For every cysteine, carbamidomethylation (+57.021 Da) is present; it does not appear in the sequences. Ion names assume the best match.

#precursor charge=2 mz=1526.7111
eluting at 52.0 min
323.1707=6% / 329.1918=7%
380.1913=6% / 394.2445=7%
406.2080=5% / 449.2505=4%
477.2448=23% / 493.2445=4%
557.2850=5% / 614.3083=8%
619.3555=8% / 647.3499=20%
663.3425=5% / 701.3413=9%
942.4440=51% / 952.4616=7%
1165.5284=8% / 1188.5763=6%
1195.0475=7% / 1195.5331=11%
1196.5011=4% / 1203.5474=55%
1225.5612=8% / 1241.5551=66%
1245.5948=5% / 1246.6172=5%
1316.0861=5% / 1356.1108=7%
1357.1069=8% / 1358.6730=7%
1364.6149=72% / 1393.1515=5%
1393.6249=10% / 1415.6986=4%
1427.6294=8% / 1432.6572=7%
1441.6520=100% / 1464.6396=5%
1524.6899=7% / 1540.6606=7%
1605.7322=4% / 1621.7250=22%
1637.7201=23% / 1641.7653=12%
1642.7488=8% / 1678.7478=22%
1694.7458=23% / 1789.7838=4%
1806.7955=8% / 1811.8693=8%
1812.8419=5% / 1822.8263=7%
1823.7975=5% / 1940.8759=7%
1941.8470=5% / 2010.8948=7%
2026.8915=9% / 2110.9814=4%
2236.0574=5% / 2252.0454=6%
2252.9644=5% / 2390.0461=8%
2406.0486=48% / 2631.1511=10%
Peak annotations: {"329.19": "y3", "557.29": "y5", "614.31": "y6", "701.34": "y7", "942.44": "y10", "1241.56": "y13", "1427.63": "y15", "1524.69": "y16", "1621.73": "y17", "1678.75": "y18", "1806.80": "y19", "2010.89": "y21", "2406.05": "y25", "1203.55": "y25 2+", "2631.15": "y28", "1316.09": "y28 2+", "1364.61": "y29 2+", "1393.15": "y30 2+", "1441.65": "y31 2+", "647.35": "b8", "1246.62": "b14", "1811.87": "b20", "2110.98": "b23", "1789.78": "y19-NH3", "1356.11": "y29-NH3 2+", "1432.66": "y31-H2O 2+", "619.36": "a8", "323.17": "internal-PPGA", "380.19": "internal-QGPP", "406.21": "internal-PGPPG", "477.24": "internal-PGPPGA"}
Possible sequences:
1. GLPGPPGAP[Oxidation]GPQGFQGPPGEP[Oxidation]GEP[Oxidation]GASGPMGPR (40%)
2. GLPGPPGAPGPQGFQGPP[Oxidation]GEP[Oxidation]GEP[Oxidation]GASGPMGPR (30%)

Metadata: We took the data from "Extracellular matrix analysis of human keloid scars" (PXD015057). Sample source (organism): Homo sapiens. Experimental condition: material: dermis (de-epithelialized skin); extract: 4 M guanidine hydrochloride (integral ECM fraction). The proteins underwent trypsin digestion. The measurements were made on Q Exactive.